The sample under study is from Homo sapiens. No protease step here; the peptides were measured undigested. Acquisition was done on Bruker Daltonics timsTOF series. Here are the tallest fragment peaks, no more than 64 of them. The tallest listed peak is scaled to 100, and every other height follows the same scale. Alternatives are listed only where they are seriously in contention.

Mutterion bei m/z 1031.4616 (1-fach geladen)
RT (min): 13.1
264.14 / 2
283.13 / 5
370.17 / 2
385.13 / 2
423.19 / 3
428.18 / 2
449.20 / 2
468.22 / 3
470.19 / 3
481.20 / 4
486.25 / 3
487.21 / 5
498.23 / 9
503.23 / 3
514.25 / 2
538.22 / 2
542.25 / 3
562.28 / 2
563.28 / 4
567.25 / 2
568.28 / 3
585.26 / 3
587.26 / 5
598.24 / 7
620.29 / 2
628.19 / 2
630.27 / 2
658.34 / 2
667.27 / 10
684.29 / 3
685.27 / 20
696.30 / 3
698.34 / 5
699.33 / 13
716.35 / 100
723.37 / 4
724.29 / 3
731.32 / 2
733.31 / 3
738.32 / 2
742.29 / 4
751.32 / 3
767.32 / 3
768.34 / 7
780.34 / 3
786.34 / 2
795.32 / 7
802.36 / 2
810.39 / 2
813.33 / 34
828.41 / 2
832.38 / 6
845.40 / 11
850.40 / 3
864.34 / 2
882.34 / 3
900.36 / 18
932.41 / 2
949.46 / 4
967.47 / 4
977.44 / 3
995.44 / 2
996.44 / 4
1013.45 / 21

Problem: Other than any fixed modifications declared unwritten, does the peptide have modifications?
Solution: No modification to report.

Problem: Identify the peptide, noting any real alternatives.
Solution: GEEPGQSGASL
ID confidence: secure, 99%

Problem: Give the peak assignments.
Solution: internal PGQS (370.17); b5 (470.19); internal PGQSGA (498.23); y6 (562.28); b6 (598.24); b7-H2O (667.27); b7 (685.27); y8-H2O (698.34); y8-NH3 (699.33); y8 (716.35); b8-H2O (724.29); b8 (742.29); b9-H2O (795.32); b9 (813.33); y9 (845.40); b10-H2O (882.34); b10 (900.36); p-H2O (1013.45)

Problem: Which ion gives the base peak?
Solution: Ion y8 is the peak at m/z 716.35: the last 8 residues (PGQSGASL), charge 1+.

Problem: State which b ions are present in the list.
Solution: b5, b6, b7, b8, b9 and b10.

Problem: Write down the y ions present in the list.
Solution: y6, y8 and y9.